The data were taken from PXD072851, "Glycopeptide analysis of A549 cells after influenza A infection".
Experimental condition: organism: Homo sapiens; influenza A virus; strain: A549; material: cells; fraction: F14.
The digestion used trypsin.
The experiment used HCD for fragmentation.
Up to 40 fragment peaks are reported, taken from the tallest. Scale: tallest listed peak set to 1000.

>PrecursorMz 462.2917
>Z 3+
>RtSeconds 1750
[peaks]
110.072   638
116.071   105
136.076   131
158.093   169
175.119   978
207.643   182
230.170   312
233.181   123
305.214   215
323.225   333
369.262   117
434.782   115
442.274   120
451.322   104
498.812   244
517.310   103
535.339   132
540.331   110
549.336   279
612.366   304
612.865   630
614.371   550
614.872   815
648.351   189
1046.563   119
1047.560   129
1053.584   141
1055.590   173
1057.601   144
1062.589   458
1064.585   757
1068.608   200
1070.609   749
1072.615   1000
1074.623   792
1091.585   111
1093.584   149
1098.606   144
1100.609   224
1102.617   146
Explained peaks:
m/z 175.12: y1
m/z 517.31: y5
m/z 648.35: y6
m/z 369.26: b1++
m/z 434.78: b2++
m/z 498.81: b4++
m/z 549.34: b5++
m/z 158.09: y1-NH3
m/z 540.33: b5-H2O++
m/z 305.21: tag ion
Leading candidate: (tmtpro)-K(tmtpro)MAGTIR
Conf.: secure
Calculated mass: 1383.8517 Da
Precursor mass error: +1.1 ppm
Protein: Non-structural protein 1 (NS1, A0A6G5ZUG2)
Organism: Influenza A
Order taken from the database: A3-G4